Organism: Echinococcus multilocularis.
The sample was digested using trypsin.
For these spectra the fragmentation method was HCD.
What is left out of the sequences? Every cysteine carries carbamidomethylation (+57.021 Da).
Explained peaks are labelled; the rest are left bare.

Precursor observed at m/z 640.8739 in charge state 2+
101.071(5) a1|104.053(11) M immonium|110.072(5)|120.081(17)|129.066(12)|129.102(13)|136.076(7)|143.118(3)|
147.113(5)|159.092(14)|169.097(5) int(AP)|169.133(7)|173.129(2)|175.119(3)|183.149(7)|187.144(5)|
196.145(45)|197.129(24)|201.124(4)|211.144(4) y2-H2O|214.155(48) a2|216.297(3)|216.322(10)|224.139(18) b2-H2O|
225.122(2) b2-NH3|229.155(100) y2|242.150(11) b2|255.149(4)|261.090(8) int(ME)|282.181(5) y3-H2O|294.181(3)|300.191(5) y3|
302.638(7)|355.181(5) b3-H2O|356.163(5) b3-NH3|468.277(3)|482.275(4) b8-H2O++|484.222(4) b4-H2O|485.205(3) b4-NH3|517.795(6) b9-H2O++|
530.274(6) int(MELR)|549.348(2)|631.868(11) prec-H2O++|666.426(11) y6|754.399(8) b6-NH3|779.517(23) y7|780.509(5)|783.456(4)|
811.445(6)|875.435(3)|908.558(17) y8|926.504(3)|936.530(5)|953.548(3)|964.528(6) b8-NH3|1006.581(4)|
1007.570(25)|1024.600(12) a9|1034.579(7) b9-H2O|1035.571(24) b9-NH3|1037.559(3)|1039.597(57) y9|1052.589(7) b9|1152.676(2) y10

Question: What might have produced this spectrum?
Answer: QIMELRPLAPL, very strong, 99%

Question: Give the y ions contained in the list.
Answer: y2, y3, y6, y7, y8, y9 and y10.

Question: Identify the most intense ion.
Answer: The peak at m/z 229.155 belongs to y2, i.e. the last 2 residues (PL), charge 1+.